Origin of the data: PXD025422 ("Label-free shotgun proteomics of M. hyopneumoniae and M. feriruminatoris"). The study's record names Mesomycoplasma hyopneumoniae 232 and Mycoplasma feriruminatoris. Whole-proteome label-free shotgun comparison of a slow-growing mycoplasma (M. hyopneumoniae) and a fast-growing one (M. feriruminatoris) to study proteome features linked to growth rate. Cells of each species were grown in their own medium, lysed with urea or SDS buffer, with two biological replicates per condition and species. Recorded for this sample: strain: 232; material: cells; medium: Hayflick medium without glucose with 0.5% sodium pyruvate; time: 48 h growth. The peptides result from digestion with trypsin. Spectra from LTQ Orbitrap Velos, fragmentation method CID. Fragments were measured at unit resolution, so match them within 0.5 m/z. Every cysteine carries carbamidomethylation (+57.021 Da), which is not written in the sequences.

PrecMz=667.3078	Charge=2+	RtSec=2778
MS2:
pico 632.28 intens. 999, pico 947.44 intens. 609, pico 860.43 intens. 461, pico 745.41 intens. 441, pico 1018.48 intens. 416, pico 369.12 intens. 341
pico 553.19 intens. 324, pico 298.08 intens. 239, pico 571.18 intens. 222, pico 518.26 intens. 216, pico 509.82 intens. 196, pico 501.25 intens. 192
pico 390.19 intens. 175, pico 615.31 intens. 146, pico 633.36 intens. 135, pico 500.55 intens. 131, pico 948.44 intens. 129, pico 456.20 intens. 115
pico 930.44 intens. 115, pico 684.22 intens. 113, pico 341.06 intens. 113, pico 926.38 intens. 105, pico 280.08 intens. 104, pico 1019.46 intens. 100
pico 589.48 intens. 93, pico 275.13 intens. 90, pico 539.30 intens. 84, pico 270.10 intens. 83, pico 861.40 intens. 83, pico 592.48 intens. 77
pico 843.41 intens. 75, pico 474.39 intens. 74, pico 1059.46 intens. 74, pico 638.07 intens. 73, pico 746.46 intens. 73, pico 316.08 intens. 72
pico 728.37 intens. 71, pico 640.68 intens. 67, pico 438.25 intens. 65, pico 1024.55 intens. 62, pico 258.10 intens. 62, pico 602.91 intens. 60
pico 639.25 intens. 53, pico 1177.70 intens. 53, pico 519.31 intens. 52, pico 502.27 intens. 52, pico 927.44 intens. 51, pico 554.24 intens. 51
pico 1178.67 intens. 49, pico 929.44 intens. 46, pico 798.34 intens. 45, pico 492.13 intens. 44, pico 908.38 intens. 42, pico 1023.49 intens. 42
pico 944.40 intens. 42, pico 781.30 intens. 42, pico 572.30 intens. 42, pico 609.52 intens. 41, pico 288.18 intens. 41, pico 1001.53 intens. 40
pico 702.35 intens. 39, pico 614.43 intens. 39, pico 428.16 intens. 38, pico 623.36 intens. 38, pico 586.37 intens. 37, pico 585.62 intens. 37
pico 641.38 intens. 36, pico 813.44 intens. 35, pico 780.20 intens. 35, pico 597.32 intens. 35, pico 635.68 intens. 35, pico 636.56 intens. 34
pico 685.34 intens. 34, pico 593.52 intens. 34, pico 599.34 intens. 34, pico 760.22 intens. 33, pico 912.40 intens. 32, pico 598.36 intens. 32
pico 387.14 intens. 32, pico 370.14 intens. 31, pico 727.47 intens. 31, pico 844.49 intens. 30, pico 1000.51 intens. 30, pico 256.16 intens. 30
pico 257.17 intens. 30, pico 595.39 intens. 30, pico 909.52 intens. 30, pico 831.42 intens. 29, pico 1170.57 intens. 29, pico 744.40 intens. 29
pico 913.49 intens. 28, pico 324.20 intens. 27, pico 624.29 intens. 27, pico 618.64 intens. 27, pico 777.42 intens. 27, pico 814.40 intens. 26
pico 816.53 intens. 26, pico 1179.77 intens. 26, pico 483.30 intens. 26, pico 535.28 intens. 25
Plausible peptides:
#1 EWASDLNQDQK - very high
Modifications: none
Molecular formula: C56H84N16O22
Precursor mass error: +4.8 ppm
Cleavages seen: 8 of 10
From protein: Uncharacterized protein (mhp493, Q600G2)
Residues whose order the peaks leave open: E1-W2, Q10-K11
Marked peaks:
* 258.10 = y2-NH3
* 275.13 = y2
* 288.18 = a2
* 298.08 = b2-H2O
* 316.08 = b2
* 369.12 = b3-H2O
* 370.14 = b3-H2O M+1
* 387.14 = b3
* 390.19 = y3
* 456.20 = b4-H2O
* 501.25 = y4-NH3
* 502.27 = y4-NH3 M+1
* 509.82 = y9++
* 518.26 = y4
* 519.31 = y4 M+1
* 571.18 = b5-H2O
* 572.30 = b5-H2O M+1
* 615.31 = y5-NH3
* 632.28 = y5
* 633.36 = y5 M+1
* 684.22 = b6-H2O
* 685.34 = b6-H2O M+1
* 702.35 = b6
* 727.47 = y6-H2O
* 728.37 = y6-NH3
* 745.41 = y6
* 746.46 = y6 M+1
* 798.34 = b7-H2O
* 843.41 = y7-NH3
* 844.49 = y7-NH3 M+1
* 860.43 = y7
* 861.40 = y7 M+1
* 926.38 = b8-H2O
* 929.44 = y8-H2O
* 930.44 = y8-NH3
* 944.40 = b8
* 947.44 = y8
* 948.44 = y8 M+1
* 1000.51 = y9-H2O
* 1018.48 = y9
* 1019.46 = y9 M+1
* 1059.46 = b9
* 1170.57 = b10-NH3